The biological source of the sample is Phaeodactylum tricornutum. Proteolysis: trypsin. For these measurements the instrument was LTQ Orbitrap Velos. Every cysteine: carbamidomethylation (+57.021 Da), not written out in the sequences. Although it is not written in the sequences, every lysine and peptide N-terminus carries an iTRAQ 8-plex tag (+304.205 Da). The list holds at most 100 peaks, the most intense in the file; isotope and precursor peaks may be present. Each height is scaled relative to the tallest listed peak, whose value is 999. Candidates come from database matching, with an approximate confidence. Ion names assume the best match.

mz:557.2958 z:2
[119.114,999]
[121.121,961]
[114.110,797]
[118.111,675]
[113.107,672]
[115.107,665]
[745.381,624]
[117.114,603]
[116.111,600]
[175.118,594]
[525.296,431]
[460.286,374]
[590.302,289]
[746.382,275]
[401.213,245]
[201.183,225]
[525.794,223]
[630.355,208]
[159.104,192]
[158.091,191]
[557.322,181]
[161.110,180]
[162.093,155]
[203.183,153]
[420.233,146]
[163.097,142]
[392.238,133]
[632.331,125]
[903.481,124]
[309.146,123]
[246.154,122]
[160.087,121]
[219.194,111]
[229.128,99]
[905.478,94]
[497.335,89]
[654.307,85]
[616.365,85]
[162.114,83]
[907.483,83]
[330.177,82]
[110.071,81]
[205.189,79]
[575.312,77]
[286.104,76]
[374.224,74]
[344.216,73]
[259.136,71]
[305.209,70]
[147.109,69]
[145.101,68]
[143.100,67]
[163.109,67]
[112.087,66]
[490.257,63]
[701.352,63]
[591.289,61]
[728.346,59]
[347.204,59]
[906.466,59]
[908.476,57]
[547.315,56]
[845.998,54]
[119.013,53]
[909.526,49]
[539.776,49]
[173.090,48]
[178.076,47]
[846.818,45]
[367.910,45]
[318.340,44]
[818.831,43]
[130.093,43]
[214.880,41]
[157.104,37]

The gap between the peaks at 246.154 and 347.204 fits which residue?
Between the peaks lies a gap of 101.050, matching threonine (T), for which the residue mass is 101.048.

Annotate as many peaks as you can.
- y1, 175.12
- y2, 246.15
- y3, 347.20
- y4, 460.29
- y5, 575.31
- b1, 392.24
- b3, 654.31
- y1-NH3, 158.09
- y2-NH3, 229.13
- y3-NH3, 330.18
- b3-CH4SO, 590.30
- precursor-CH4SO(2+), 525.30
- imm(R-NH3), 112.09
- cleaved tag, 305.21
- reporter, 113.11
- reporter, 114.11
- reporter, 115.11
- reporter, 116.11
- reporter, 117.11
- reporter, 118.11
- reporter, 119.11
- reporter, 121.12
- precursor-CH4SO(2+) M+1, 525.79

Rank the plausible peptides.
SM[Oxidation]DLTAR
Confidence: almost certain
Not ruled out: none close

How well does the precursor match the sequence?
With a calculated m/z of 557.2974, the error comes to -2.9 ppm.

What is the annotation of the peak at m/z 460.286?
The annotation at m/z 460.286 is y4, which stands for the last 4 residues (LTAR), charge 1+.

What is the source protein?
serine--tRNA ligase (PTTT1_LOCUS16383, A0A8J9TAC3), residues 256 to 262.

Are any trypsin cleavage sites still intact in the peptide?
No missed sites.